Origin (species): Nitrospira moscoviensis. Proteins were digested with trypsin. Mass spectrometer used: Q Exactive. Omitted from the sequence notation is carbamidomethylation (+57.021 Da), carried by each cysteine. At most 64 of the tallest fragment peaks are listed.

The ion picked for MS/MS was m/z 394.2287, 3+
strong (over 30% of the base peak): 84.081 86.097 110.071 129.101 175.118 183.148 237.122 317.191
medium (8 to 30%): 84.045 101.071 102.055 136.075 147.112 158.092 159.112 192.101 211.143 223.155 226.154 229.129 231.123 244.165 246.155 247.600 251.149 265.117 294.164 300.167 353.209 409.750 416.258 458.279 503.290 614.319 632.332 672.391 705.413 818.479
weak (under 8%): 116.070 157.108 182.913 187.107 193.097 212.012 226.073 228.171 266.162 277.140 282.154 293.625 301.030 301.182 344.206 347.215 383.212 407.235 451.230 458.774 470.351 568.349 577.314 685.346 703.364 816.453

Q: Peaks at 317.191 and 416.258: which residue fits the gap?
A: The distance between the peaks is 99.067, which fits the residue mass of valine (V), 99.068.

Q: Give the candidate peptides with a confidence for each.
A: VKHLAESVAAR
Estimated confidence: very high, 98%
Could also be: none close

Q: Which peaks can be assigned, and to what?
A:
immonium E-H2O 84.045
immonium K-NH3 84.081
immonium L/I 86.097
immonium E 102.055
immonium H 110.071
y1-H2O 157.108
y1-NH3 158.092
y1 175.118
b2-NH3 211.143
b2 228.171
y2-NH3 229.129
y2 246.155
y3-NH3 300.167
y3 317.191
b3-H2O 347.215
b7++ 383.212
y4 416.258
HLAE internal 451.230
y5 503.290
y6-H2O 614.319
y6 632.332
y7 703.364
y8 816.453